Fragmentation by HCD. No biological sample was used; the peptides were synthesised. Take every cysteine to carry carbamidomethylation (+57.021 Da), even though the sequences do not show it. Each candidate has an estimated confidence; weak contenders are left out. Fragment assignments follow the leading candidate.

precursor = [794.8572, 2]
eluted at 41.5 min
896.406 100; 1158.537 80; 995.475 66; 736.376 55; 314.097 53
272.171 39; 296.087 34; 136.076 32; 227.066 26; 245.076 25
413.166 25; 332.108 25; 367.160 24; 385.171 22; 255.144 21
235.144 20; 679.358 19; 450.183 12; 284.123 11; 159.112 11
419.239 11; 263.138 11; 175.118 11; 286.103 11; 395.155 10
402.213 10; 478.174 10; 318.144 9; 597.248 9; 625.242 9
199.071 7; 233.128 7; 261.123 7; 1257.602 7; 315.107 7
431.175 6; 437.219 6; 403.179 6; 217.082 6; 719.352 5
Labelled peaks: 175.118 y(1) +R, 272.171 y(2) +P, 419.239 y(3) +F, 679.358 y(5) +PY, 736.376 y(6) +G, 896.406 y(7) +C, 995.475 y(8) +V, 1158.537 y(9) +Y, 1257.602 y(10) +V, 245.076 b(2) +ED, 332.108 b(3) +S, 431.175 b(4) +V, 255.144 y(2)-NH3, 402.213 y(3)-NH3, 719.352 y(6)-NH3, 227.066 b(2)-H2O, 314.097 b(3)-H2O, 413.166 b(4)-H2O, 217.082 a(2), 403.179 a(4), 233.128 int(PY-CO), 235.144 int(VY-CO), 261.123 int(PY), 263.138 int(VY), 318.144 int(GPY), 478.174 int(CGPY), 136.076 Y immonium
Interpretation: EDSVYVCGPYFPR
Certainty: 99%
Close rivals: none
Mass error: -1.8 ppm; Neutral mass: 1587.700 Da